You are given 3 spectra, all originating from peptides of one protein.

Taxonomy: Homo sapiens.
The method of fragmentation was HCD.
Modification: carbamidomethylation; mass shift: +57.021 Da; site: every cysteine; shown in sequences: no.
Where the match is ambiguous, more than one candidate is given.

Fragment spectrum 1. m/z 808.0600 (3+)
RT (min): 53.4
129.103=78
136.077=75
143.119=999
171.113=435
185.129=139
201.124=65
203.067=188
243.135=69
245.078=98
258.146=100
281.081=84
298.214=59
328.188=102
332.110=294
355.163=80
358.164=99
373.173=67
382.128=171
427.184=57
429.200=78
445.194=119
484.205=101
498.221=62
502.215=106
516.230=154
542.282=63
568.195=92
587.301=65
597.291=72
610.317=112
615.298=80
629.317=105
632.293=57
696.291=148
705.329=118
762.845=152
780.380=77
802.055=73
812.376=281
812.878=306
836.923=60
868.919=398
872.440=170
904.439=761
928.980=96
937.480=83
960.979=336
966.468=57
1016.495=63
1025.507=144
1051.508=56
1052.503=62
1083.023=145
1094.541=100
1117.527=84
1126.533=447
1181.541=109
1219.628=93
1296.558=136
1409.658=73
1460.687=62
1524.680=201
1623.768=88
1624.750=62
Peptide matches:
1. GLSDELALVDLDEDKLKGETM(ox)D, probability 0.99
Identified fragments:
143.119	a2
171.113	b2
185.129	int LA
201.124	int LS
203.067	int SD
243.135	int EL
245.078	int DE
258.146	b3
281.081	y2
298.214	int LAL
328.188	int LVD
332.110	int SDE
355.163	b4-H2O
358.164	int DEL
373.173	b4
382.128	y3
429.200	int DELA
445.194	int LSDE
484.205	b5-H2O
502.215	b5
568.195	y5
597.291	b6-H2O
615.298	b6
632.293	y6-CH4SO
696.291	y6
705.329	y12^2
762.845	y13^2
780.380	y14-CH4SO^2
802.055	precursor-H2O^3
812.376	y14^2
812.878	y14^2 13C
836.923	y15-CH4SO^2
868.919	y15^2
872.440	y16-CH4SO^2
904.439	y16^2
928.980	y17-CH4SO^2
937.480	y8
960.979	y17^2
1016.495	y18-H2O^2
1025.507	y18^2
1052.503	y9
1083.023	y19^2
1094.541	y20-CH4SO^2
1117.527	y20-H2O^2
1126.533	y20^2
1181.541	y10
1296.558	y11
1409.658	y12
1460.687	y13-CH4SO
1524.680	y13
1623.768	y14

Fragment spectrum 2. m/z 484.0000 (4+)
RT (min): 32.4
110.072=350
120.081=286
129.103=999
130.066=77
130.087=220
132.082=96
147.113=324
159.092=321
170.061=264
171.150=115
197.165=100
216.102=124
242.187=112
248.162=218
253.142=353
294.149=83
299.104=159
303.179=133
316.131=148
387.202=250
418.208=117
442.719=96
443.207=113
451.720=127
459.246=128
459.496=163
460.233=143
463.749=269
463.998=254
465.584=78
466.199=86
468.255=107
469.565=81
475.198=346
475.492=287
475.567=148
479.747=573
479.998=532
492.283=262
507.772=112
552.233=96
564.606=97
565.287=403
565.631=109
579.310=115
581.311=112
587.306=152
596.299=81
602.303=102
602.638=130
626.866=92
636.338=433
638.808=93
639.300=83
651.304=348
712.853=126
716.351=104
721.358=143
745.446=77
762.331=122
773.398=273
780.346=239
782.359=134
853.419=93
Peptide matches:
1. KLKGETM(ox)DLQHGSPFTK, probability 0.99
Identified fragments:
110.072	immonium H
120.081	immonium F
129.103	y1-H2O
130.087	y1-NH3
147.113	y1
242.187	b2
248.162	y2
387.202	y7^2
442.719	y8-NH3^2
451.720	b8-NH3^2
460.233	b8^2
479.747	precursor-NH3^4
479.998	precursor-NH3^4 13C
492.283	y4
507.772	y9^2
564.606	y15^3
565.287	y10^2
579.310	y5
596.299	b16^3
602.303	y16^3
602.638	y16^3 13C
636.338	y6
638.808	y11^2
712.853	b13-NH3^2
721.358	b13^2
773.398	y7
782.359	y14^2

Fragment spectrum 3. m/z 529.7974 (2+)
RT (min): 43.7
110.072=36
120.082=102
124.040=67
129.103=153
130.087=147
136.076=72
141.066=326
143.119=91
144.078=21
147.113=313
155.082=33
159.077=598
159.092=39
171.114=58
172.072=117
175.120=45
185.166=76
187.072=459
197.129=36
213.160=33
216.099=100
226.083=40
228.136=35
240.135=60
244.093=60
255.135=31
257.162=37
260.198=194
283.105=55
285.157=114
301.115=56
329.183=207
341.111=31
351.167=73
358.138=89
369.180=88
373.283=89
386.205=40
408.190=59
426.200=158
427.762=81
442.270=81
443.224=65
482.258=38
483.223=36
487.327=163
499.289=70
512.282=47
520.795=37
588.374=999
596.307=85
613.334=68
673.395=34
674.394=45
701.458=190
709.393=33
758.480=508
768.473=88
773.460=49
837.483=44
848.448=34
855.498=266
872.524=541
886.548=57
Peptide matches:
1. GENGITNLIK, probability 0.99
Identified fragments:
129.103	y1-H2O
130.087	y1-NH3
143.119	int GI-CO
144.078	int NG-CO
147.113	y1
159.077	a2
171.114	int GI
172.072	int NG
187.072	b2
216.099	int TN
226.083	int EN-H2O
228.136	int NL
244.093	int EN
260.198	y2
283.105	b3-H2O
285.157	int NGI
301.115	b3
329.183	int ITN
341.111	b4-NH3
358.138	b4
373.283	y3
386.205	int NGIT
427.762	y8-H2O^2
442.270	int ITNL
487.327	y4
520.795	precursor-H2O^2
588.374	y5
701.458	y6
758.480	y7
855.498	y8-NH3
872.524	y8

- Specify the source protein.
  L-lactate dehydrogenase A-like 6B (LDHAL6B, Q9BYZ2).

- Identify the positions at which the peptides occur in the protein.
  GLSDELALVDLDEDKLKGETMD (92-113), KLKGETMDLQHGSPFTK (106-122), GENGITNLIK (345-354).

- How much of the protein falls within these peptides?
  11%, that is 41 of 381 residues.